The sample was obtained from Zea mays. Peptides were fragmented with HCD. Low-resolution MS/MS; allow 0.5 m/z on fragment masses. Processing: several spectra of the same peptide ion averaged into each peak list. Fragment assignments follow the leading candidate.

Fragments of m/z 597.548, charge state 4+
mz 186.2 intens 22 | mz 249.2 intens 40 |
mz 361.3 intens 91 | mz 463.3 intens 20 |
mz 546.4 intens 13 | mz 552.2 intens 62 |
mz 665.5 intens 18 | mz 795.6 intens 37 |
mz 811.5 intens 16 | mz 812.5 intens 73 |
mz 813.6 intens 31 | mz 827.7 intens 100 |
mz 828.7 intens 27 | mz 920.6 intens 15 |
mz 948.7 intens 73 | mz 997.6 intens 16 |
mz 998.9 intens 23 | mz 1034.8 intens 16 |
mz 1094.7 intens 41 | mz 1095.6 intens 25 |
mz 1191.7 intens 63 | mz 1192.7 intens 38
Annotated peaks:
361.3 → y(2) +WR
812.5 → y(6)
997.6 → y(8) +NA
1094.7 → y(9) +P
1191.7 → y(10) +P
827.7 → y(14)(2+)
552.2 → y(14)(3+)
948.7 → y(16)(2+) +LE
998.9 → y(17)(2+) +T
1034.8 → y(18)(2+) +A
249.2 → b(2) +FT
546.4 → y(14)-18(3+) or y(14)-17(3+)
813.6 → y(6) isotope
1095.6 → y(9) isotope
1192.7 → y(10) isotope
Interpretation: FTAATLEHGMHPPNAPKPEWR
Assignment confidence: 0.99
Also possible: nothing close
Modifications: none; Elemental formula: C108H159N31O29S; Calculated mass: 2386.1641 Da; Intensity explained: 82%; Taxon: Zea mays